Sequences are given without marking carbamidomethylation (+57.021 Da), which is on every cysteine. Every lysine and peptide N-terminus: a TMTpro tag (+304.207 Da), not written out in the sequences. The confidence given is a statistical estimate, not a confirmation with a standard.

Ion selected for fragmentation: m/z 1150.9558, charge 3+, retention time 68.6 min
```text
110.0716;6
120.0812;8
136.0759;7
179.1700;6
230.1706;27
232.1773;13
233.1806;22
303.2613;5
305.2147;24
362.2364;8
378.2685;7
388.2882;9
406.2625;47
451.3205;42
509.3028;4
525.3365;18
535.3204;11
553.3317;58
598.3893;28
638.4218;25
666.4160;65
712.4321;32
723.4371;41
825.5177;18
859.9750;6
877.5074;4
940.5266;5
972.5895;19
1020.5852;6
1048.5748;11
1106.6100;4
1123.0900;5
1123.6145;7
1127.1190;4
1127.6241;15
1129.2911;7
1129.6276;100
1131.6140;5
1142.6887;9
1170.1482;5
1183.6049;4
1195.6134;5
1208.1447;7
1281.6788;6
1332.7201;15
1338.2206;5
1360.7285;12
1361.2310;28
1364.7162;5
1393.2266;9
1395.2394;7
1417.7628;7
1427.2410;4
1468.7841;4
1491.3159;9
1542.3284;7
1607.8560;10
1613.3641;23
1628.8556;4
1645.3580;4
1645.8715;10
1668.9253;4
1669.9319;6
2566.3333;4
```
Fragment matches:
y1 451.32
y2 598.39
y3 712.43
y4 825.52
y5 972.59
y7 1142.69
y12 1669.93
y22++ 1364.72
y23++ 1393.23
b1 406.26
b2 553.33
b3 666.42
b4 723.44
b6 877.51
b8 1048.57
b9 1195.61
b20++ 1183.60
b24++ 1427.24
y22-CH4SO++ 1332.72
y23-CH4SO++ 1361.23
b2-H2O 535.32
b9-CH4SO 1131.61
a1 378.27
a2 525.34
a3 638.42
a8 1020.59
precursor-CH4SO+++ 1129.63
imm. F 120.08
imm. Y 136.08
cleaved tag 305.21
Likeliest peptide: TFIGPGGNM(+15.99)PGYLRPETAQ(+0.98)GIFLNFK [0.75]; another sequence or form [0.25]
Precursor neutral mass: 3449.846 Da

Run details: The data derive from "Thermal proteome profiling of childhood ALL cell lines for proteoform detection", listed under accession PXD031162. The sample under study is from Homo sapiens. Recorded for this sample: material: cells; health: childhood B cell precursor acute lymphoblastic leukemia; extract: soluble protein after heat treatment; fraction: 55. Proteins were digested with trypsin. Fragmentation was carried out by HCD, with Q Exactive HF as the instrument.